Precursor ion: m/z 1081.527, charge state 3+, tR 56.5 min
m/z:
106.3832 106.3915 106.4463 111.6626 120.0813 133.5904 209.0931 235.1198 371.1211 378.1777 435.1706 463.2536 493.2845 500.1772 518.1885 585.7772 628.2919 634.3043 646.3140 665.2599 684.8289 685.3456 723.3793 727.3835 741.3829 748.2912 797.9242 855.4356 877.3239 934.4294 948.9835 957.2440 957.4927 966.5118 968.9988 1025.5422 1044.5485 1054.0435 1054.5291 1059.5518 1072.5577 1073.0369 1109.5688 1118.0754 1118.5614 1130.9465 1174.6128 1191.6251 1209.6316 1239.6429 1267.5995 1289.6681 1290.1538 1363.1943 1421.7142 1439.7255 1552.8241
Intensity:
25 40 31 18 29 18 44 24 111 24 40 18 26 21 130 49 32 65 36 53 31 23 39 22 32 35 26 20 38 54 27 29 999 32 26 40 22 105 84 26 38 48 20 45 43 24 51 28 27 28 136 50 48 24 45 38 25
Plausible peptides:
1. SN(-17.03)GEFFTELQGLENVILTPHVGGSTEEAQR, 0.35
2. something else, 0.65
Interpreted peaks:
934.43 y9
585.78 y11(2+)
1267.60 y12
634.30 y12(2+)
684.83 y13(2+)
741.38 y14(2+)
797.92 y15(2+)
969.00 y18(2+)
1025.54 y19(2+)
1054.04 y20(2+)
1118.08 y21(2+)
1174.61 y22(2+)
1289.67 y24(2+)
1363.19 y25(2+)
371.12 b4
518.19 b5
665.26 b6
1109.57 y21-NH3(2+)
500.18 b5-H2O
748.29 b7-H2O
877.32 b8-H2O
120.08 F immonium

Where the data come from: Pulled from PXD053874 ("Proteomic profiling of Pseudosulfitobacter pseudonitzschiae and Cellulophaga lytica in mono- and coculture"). Species in the dataset: Cellulophaga lytica and Pseudosulfitobacter pseudonitzschiae. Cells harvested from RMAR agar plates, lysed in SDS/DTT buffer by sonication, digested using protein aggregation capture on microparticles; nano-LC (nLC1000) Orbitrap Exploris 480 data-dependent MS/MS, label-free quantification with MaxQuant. Conditions of this sample: material: cells from agar colonies; medium: RMAR agar (1.2% agar). Proteolysis: trypsin. Spectra from Orbitrap Exploris 480, fragmentation method HCD.